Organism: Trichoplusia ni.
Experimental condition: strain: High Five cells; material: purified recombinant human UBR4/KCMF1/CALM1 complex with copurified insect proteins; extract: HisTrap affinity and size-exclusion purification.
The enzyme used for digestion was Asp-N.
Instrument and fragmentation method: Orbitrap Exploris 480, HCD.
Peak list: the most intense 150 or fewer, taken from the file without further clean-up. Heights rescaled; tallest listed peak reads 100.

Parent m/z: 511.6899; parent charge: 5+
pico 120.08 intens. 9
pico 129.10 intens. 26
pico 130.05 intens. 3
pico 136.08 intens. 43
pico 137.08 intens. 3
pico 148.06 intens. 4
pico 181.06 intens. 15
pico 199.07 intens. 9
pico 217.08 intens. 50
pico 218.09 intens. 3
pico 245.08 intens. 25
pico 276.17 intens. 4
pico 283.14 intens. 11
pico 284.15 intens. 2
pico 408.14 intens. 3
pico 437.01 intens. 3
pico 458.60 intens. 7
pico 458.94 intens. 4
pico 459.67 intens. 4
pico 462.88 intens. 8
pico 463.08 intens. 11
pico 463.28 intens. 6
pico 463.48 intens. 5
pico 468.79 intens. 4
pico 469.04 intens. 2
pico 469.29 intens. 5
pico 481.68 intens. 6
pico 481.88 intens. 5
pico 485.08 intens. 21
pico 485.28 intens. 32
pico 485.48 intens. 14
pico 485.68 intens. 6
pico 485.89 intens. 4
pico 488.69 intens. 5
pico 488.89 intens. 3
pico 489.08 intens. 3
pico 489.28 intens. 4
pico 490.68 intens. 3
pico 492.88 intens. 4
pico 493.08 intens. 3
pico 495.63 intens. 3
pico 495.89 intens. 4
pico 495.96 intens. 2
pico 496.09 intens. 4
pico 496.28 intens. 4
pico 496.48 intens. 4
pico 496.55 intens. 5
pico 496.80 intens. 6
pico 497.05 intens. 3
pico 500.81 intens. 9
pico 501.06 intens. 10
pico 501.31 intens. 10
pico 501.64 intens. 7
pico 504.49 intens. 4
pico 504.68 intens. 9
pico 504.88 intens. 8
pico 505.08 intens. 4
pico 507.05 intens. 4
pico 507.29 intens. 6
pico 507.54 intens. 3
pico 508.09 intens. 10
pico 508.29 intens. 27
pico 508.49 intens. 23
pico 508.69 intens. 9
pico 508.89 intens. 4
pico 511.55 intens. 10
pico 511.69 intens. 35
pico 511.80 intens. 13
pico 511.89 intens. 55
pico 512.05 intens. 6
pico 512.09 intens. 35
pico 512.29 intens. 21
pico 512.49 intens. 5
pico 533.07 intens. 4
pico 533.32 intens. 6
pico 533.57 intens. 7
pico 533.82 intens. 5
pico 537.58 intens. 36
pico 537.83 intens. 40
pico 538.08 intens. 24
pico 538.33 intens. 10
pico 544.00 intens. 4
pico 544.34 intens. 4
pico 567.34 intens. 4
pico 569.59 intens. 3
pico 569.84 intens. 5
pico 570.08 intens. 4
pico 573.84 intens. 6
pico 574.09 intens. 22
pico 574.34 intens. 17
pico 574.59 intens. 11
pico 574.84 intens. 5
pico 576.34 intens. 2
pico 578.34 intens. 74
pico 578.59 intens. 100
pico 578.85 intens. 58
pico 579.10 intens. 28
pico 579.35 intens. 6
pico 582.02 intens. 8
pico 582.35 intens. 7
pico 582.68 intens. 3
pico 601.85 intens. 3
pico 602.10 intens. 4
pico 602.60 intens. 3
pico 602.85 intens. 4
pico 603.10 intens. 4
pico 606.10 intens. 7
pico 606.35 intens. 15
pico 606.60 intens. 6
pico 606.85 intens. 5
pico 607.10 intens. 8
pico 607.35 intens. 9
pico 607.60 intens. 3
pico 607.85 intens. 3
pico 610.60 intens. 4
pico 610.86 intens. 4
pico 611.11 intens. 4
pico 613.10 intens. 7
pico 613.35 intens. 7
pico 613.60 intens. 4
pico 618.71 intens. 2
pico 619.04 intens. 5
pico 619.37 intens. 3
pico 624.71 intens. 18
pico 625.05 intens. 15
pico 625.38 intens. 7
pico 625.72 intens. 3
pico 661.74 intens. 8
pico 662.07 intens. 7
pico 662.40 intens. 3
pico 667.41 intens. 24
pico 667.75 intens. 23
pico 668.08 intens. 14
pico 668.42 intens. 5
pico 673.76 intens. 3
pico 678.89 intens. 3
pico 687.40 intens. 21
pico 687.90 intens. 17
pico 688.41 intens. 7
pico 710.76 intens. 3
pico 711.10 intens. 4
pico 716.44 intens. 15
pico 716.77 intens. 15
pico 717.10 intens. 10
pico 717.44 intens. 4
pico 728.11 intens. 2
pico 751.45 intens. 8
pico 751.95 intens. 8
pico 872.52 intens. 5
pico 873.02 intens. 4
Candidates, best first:
  DEYFKKNKKSAKRSVKRKQGE (confidence 90%)
Modified residues: none
Cleavages seen: 10 of 20
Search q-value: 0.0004
From protein: Large ribosomal subunit protein eL6 (LOC113503104, A0A7E5WJ27)
Residues: 191-211
Precursor neutral mass: 2553.413 Da
Stretches of unproven order: S10-G20
Explained peaks: prec^5 M+1 (511.89); a2 (217.08); Y immonium (136.08); prec^5 (511.69); prec^5 M+2 (512.09); prec-NH3^5 (508.29); b2 (245.08); y17+++ (667.41); y17+++ M+1 (667.75); prec-NH3^5 M+1 (508.49); prec^5 M+3 (512.29); y12++ (687.40); y16+++ (624.71); y12++ M+1 (687.90); y18+++ (716.44); y18+++ M+1 (716.77); y16+++ M+1 (625.05); y17+++ M+2 (668.08); y19^5 M+1 (463.08); y18+++ M+2 (717.10); prec-H2O^5 (508.09); prec-NH3^5 M+2 (508.69); F immonium (120.08); y15+++ (582.02); y19^5 (462.88); y13++ (751.45); y13++ M+1 (751.95); y12+++ (458.60); y15+++ M+1 (582.35); y16+++ M+2 (625.38); y12++ M+2 (688.41); y19^5 M+2 (463.28); y19^5 M+3 (463.48); y15++ (872.52); y17+++ M+3 (668.42); y20^5 (488.69); y18+++ M+3 (717.44); y14+++ M+1 (544.34); prec-NH3^5 M+3 (508.89); y12+++ M+1 (458.94); y14+++ (544.00); y15++ M+1 (873.02); y1 (148.06); y20^5 M+3 (489.28); a2 M+1 (218.09); y20^5 M+1 (488.89); y20^5 M+2 (489.08); Y immonium M+1 (137.08); y12-NH3++ (678.89); b3 (408.14); y1-H2O (130.05); y15+++ M+2 (582.68); y16+++ M+3 (625.72)